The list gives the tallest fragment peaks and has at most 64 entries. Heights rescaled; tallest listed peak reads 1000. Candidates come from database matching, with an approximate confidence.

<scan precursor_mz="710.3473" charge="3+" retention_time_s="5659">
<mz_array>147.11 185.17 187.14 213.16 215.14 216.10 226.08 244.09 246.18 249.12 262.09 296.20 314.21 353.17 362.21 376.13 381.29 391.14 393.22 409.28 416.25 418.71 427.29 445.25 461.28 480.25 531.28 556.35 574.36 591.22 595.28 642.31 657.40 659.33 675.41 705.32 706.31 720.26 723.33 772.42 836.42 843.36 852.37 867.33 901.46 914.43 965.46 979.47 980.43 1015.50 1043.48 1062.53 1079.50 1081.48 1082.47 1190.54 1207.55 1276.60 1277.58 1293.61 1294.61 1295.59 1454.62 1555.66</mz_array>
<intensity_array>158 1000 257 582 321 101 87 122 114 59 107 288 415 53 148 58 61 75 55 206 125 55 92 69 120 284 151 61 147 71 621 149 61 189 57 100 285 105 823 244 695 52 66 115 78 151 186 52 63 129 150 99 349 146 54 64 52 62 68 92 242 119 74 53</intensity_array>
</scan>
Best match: VITLFTC[Carbamidomethyl]SQNELQDSM[Oxidation]VK
Confidence: near certain, 99%
Competing matches: none
Formula: C90H149N23O32S2 | Matched intensity: 83% | Protein: Enhancer of mRNA-decapping protein 3 (EDC3, P39998) | Location: 370-387 | Organism: Saccharomyces cerevisiae
Marked peaks: a2 = 185.17, y6 = 723.33, y7 = 836.42, y5 = 595.28, b2 = 213.16, b3 = 314.21, y9 = 1079.50, IT internal = 215.14, b3-H2O = 296.20, y6-NH3 = 706.31, y4 = 480.25, IT-CO internal = 187.14, y7-CH4SO = 772.42, y11 = 1294.61, b4-H2O = 409.28, y6-CH4SO = 659.33, y8 = 965.46, y1 = 147.11, y5-CH4SO = 531.28, TLF internal = 362.21, b5 = 574.36, y9-CH4SO = 1015.50, y4-CH4SO = 416.25, y2 = 246.18, TC[Carbamidomethyl] internal = 262.09, SQ internal = 216.10, y6-H2O = 705.32, b4 = 427.29, b11 = 1293.61, y8-CH4SO = 901.46, y12 = 1454.62, y11-NH3 = 1277.58, y10-NH3 = 1190.54, b11-NH3 = 1276.60, b5-H2O = 556.35, b6-H2O = 657.40, FT internal = 249.12, C[Carbamidomethyl]SQ internal = 376.13, b6 = 675.41, y7++ = 418.71, y3 = 393.22, y6-H2O++ = 353.17, y13 = 1555.66, y14-NH3++ = 843.36, y10 = 1207.55

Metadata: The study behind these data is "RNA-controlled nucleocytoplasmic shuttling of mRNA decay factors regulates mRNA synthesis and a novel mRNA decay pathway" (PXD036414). This one is from Saccharomyces cerevisiae. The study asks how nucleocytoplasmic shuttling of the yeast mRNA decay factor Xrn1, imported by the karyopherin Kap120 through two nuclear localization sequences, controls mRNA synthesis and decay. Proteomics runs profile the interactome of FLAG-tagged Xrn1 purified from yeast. FLAG-tagged Xrn1 interactome affinity purified from yeast, separated by SDS-PAGE, in-gel trypsin digestion, LC-MS/MS on Q Exactive. The sample: treatment: anti-FLAG pull-down (bait Xrn1-FLAG); extract: SDS-PAGE in-gel tryptic digest. Digestion protease: trypsin. Mass spectrometer Q Exactive, fragmentation HCD.